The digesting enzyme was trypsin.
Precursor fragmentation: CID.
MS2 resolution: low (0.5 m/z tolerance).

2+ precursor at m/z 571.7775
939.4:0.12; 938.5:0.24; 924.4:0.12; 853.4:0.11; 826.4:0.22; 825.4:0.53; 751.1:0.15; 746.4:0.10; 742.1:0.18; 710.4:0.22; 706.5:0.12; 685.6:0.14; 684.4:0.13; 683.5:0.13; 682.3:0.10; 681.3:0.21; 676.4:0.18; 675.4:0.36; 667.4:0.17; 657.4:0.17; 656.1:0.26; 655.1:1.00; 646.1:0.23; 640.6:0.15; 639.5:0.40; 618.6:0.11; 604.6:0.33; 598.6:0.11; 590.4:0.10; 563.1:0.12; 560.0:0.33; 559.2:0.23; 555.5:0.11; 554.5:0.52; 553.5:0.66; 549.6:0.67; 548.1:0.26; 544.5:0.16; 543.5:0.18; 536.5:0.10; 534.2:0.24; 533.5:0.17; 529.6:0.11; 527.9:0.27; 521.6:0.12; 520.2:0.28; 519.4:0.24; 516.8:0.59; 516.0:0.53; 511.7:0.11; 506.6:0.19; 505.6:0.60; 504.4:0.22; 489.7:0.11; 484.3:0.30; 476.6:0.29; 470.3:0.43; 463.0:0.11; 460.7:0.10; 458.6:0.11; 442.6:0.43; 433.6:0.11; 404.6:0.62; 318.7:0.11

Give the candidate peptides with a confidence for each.
GFLDAYDSVR [0.99]

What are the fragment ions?
639.5  y5
710.4  y6
825.4  y7
938.5  y8
543.5  y9^2
504.4  b5
667.4  b6
640.6  y5+i
826.4  y7+i
939.4  y8+i

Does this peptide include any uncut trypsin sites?
It has none.

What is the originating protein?
Fungal lipase-type domain-containing protein (CHLRE_01g002400v5, A0A2K3E4U8), residues 5 to 14.

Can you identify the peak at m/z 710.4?
m/z 710.4 is labelled y6, which refers to the last 6 residues (AYDSVR), charge 1+.

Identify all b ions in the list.
b5 and b6.